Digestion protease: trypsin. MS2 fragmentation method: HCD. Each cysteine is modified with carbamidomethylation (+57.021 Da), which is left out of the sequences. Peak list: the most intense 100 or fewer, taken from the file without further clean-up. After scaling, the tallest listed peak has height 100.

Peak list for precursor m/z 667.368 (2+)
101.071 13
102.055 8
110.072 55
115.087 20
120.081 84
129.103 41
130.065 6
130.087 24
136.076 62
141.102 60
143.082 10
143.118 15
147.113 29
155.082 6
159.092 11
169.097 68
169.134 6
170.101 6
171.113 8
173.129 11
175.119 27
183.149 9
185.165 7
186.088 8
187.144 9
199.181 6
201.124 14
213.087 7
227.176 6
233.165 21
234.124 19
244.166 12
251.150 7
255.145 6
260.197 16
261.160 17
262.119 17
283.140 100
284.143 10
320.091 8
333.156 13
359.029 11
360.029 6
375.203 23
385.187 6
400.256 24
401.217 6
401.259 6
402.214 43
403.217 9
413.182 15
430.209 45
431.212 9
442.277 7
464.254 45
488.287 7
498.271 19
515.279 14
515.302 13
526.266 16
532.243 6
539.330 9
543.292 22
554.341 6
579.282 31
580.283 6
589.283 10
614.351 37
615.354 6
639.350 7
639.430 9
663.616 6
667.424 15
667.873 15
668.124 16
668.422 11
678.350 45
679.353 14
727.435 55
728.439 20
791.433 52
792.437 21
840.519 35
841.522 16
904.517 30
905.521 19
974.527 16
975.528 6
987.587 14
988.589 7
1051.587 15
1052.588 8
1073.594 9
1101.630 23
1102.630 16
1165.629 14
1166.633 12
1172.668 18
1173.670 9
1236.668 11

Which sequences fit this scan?
#1 PANFLIVDGM[+15.9949]LK	very strong, 99%

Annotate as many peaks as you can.
- 120.081: Imm-F
- 129.103: y1-H2O
- 130.087: y1-NH3
- 141.102: a2
- 147.113: y1
- 169.097: b2
- 170.101: b2 iso1
- 186.088: internal-AN
- 199.181: internal-LI-CO
- 227.176: internal-LI
- 233.165: internal-FL-CO
- 234.124: internal-NF-CO
- 255.145: a3
- 260.197: y2
- 261.160: internal-FL
- 262.119: internal-NF
- 283.140: b3
- 284.143: b3 iso1
- 320.091: internal-DGM[+15.9949]
- 333.156: internal-ANF
- 375.203: internal-NFL
- 400.256: y4-CH4SO
- 401.259: y4-CH4SO iso1
- 402.214: a4
- 403.217: a4 iso1
- 413.182: b4-NH3
- 430.209: b4
- 431.212: b4 iso1
- 464.254: y4
- 488.287: internal-NFLI
- 515.279: y5-CH4SO
- 515.302: a5
- 526.266: b5-NH3
- 543.292: b5
- 579.282: y5
- 580.283: y5 iso1
- 614.351: y6-CH4SO
- 615.354: y6-CH4SO iso1
- 639.350: b6-NH3
- 678.350: y6
- 679.353: y6 iso1
- 727.435: y7-CH4SO
- 728.439: y7-CH4SO iso1
- 791.433: y7
- 792.437: y7 iso1
- 840.519: y8-CH4SO
- 841.522: y8-CH4SO iso1
- 904.517: y8
- 905.521: y8 iso1
- 987.587: y9-CH4SO
- 988.589: y9-CH4SO iso1
- 1051.587: y9
- 1052.588: y9 iso1
- 1101.630: y10-CH4SO
- 1102.630: y10-CH4SO iso1
- 1165.629: y10
- 1166.633: y10 iso1
- 1172.668: y11-CH4SO
- 1173.670: y11-CH4SO iso1
- 1236.668: y11

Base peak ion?
The ion b3 gives the peak at m/z 283.140; it corresponds to the first 3 residues (PAN), charge 1+.

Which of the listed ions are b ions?
b2, b3, b4 and b5.

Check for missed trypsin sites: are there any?
None.

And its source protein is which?
Dual specificity protein kinase TTK (TTK, P33981), residues 650 to 661.